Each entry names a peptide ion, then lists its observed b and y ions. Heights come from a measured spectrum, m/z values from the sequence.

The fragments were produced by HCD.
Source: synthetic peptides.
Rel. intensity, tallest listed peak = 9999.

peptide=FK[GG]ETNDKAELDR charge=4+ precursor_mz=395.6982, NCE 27
175.119 (3200)(y1)  195.610 (300)(b2 2+)  202.119 (300)(y3 2+)  260.132 (300)(b3 2+)
290.146 (3501)(y2)  302.158 (200)(y5 2+)  366.206 (2099)(y6 2+)  390.214 (900)(b2)
403.230 (4799)(y3)  423.719 (3401)(y7 2+)  478.239 (700)(y11 3+)  480.741 (4499)(y8 2+)
489.238 (1000)(b7 2+)  519.256 (1000)(b3)  531.265 (4399)(y9 2+)  532.273 (5600)(y4)
595.786 (5297)(y10 2+)  603.310 (9999)(y5)  620.304 (300)(b4)  731.405 (1600)(y6)
846.432 (800)(y7)  960.474 (500)(y8)

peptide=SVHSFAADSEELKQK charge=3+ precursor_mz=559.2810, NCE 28
147.113 (1579)(y1)  187.108 (1316)(b2)  258.679 (1053)(y4 2+)  275.171 (2370)(y2)
323.200 (790)(y5 2+)  324.167 (5526)(b3)  350.674 (527)(b7 2+)  387.721 (790)(y6 2+)
403.266 (2631)(y3)  408.188 (1579)(b8 2+)  411.199 (1843)(b4)  431.237 (7371)(y7 2+)
451.704 (527)(b9 2+)  488.751 (2106)(y8 2+)  516.225 (263)(b10 2+)  516.350 (3422)(y4)
524.269 (1843)(y9 2+)  558.267 (790)(b5)  559.788 (3949)(y10 2+)  580.746 (263)(b11 2+)
629.304 (4212)(b6)  633.322 (2895)(y11 2+)  645.393 (5000)(y5)  676.838 (9999)(y12 2+)
700.341 (2370)(b7)  701.336 (790)(b13 2+)  745.368 (9215)(y13 2+)  765.365 (790)(b14 2+)
774.436 (2106)(y6)  815.368 (4212)(b8)  861.468 (2895)(y7)  902.400 (1316)(b9)
976.495 (2631)(y8)  1031.443 (790)(b10)  1047.532 (1316)(y9)  1118.569 (1053)(y10)
1160.485 (790)(b11)

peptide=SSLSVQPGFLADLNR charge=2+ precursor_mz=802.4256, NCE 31
175.071 (400)(b2)  175.119 (300)(y1)  288.155 (500)(b3)  289.162 (200)(y2)
375.187 (900)(b4)  402.246 (1200)(y3)  474.256 (200)(b5)  501.772 (400)(y9 2+)
517.273 (400)(y4)  588.310 (700)(y5)  602.314 (100)(b6)  701.394 (700)(y6)
848.462 (300)(y7)  905.484 (700)(y8)  1002.537 (9999)(y9)  1130.595 (1999)(y10)
1229.664 (600)(y11)  1316.696 (600)(y12)

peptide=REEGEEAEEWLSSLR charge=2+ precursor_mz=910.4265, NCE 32
175.119 (9999)(y1)  286.151 (2099)(b2)  288.203 (1400)(y2)  375.235 (900)(y3)
415.194 (5200)(b3)  462.267 (1800)(y4)  472.215 (800)(b4)  510.261 (500)(y8 2+)
575.351 (1000)(y5)  601.258 (2600)(b5)  623.255 (1200)(b10 2+)  730.300 (3100)(b6)
761.430 (6098)(y6)  801.337 (1200)(b7)  890.473 (3701)(y7)  930.380 (3899)(b8)
1019.516 (900)(y8)  1059.422 (8398)(b9)  1090.553 (4099)(y9)  1219.595 (2900)(y10)
1245.502 (3000)(b10)  1348.638 (800)(y11)  1358.586 (1899)(b11)  1405.659 (4599)(y12)
1445.618 (1200)(b12)  1532.650 (1000)(b13)  1534.702 (1600)(y13)  1645.734 (1800)(b14)
1663.745 (2800)(y14)